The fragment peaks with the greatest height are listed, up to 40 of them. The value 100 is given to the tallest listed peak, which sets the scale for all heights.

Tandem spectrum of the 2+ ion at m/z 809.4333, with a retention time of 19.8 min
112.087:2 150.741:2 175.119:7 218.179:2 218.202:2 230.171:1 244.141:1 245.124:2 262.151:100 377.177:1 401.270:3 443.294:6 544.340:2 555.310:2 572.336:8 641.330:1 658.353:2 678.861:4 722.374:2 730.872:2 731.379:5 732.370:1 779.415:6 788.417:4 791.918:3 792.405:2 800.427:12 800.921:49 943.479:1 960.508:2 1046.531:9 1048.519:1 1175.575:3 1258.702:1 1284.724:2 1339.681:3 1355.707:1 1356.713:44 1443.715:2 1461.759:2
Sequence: [TMT6plex]-GREPGAYPALDSR, 99%
Calculated mass: 1616.8474 Da | Error: +2.9 ppm | Protein: Secretogranin-1 (Chgb, O35314) | Location: 418-430 | Measured neutral mass: 1616.852 Da | Order not fixed by the main ion series: G1-R2, P4-Y7, P8-L10
Labelled peaks:
112.087 2 R-NH3 immonium
150.741 2 unassigned
175.119 7 y1+
218.179 2 unassigned
218.202 2 unassigned
230.171 1 tag ion
244.141 1 y2-H2O+
245.124 2 y2-NH3+
262.151 100 y2+
377.177 1 y3+
401.270 3 unassigned
443.294 6 b2+
544.340 2 a3+
555.310 2 b3-NH3+
572.336 8 b3+
641.330 1 y6-NH3+
658.353 2 y6+
678.861 4 b11++
722.374 2 b12++
730.872 2 unassigned
731.379 5 unassigned
732.370 1 unassigned
779.415 6 unassigned
788.417 4 unassigned
791.918 3 unassigned
792.405 2 unassigned
800.427 12 precursor-H2O++
800.921 49 precursor-NH3++
943.479 1 b7-NH3+
960.508 2 b7+
1046.531 9 y10+
1048.519 1 unassigned
1175.575 3 y11+
1258.702 1 unassigned
1284.724 2 unassigned
1339.681 3 b11-NH3+
1355.707 1 unassigned
1356.713 44 b11+
1443.715 2 unassigned
1461.759 2 unassigned

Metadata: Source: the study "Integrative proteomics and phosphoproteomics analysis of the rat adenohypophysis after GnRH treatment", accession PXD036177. The sample under study is from Rattus norvegicus. Recorded for this sample: material: adenohypophysis; multiplexed conditions: negative control and GnRH (gonadorelin) treated. Digestion: trypsin. Run on Q Exactive HF, fragmented with HCD.